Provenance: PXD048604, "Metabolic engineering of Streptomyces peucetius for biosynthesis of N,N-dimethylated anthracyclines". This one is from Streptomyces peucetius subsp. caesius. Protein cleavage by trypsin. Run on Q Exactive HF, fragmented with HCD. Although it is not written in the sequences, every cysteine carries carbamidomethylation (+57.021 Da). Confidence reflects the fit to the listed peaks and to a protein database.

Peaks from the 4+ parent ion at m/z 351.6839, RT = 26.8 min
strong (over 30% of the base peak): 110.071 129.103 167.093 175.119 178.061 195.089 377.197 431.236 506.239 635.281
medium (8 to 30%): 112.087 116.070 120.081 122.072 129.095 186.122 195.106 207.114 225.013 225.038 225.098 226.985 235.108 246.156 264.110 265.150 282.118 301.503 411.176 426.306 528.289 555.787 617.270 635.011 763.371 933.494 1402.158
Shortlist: {"VGHSFIKEEMAR": "99%"}
Modified residues: none; Formula: C61H98N18O18S; Theoretical neutral mass: 1402.7027 Da; Precursor error: +2.7 ppm; Cleavages seen: 7 of 11; Source protein: Phosphomannomutase/phosphoglucomutase (OGH68_13780, A0ABY6I626); Location: 307-318; Protein's organism: Streptomyces peucetius; Neutral mass: 1402.706 Da
Peak assignments: H immonium at 110.071, R-NH3 immonium at 112.087, F immonium at 120.081, a2+ at 129.103, int(GH-CO) at 167.093, y1+ at 175.119, int(GH) at 195.089, int(SF-CO) at 207.114, int(HS) at 225.098, int(SF) at 235.108, y2+ at 246.156, int(GHS-H2O) at 264.110, int(GHS) at 282.118, y3+ at 377.197, y4+ at 506.239, y9++ at 555.787, y5-H2O+ at 617.270, y5+ at 635.281, y6+ at 763.371